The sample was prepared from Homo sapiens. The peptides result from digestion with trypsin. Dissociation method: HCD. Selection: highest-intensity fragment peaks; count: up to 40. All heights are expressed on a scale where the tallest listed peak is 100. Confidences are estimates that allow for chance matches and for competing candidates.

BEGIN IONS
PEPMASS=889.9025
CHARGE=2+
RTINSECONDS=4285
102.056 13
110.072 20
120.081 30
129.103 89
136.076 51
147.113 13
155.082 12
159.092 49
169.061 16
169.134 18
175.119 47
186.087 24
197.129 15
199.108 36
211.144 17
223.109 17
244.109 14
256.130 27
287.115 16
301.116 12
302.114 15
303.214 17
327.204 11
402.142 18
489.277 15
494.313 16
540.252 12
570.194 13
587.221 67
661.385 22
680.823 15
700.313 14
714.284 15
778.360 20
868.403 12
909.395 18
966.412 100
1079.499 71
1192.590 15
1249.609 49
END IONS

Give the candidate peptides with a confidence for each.
[Carbamyl]-GWDQGLLGMC[Carbamidomethyl]EGEKR - near certain

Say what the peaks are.
102.056 is Imm-E; 159.092 is Imm-W; 175.119 is y_1; 186.087 is int QG; 287.115 is b_2; 301.116 is int DQG; 302.114 is int WD; 303.214 is y_2; 402.142 is b_3; 489.277 is y_4; 540.252 is y_9++; 570.194 is b_5-NH3; 587.221 is b_5; 680.823 is y_12-NH3++; 700.313 is b_6; 778.360 is y_6; 909.395 is y_7; 966.412 is y_8; 1079.499 is y_9; 1192.590 is y_10; 1249.609 is y_11

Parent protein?
Peptidyl-prolyl cis-trans isomerase FKBP2 (FKBP2, P26885), residues 88 to 102.

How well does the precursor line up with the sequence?
Taking 889.9011 as the calculated m/z, the error equals +1.6 ppm.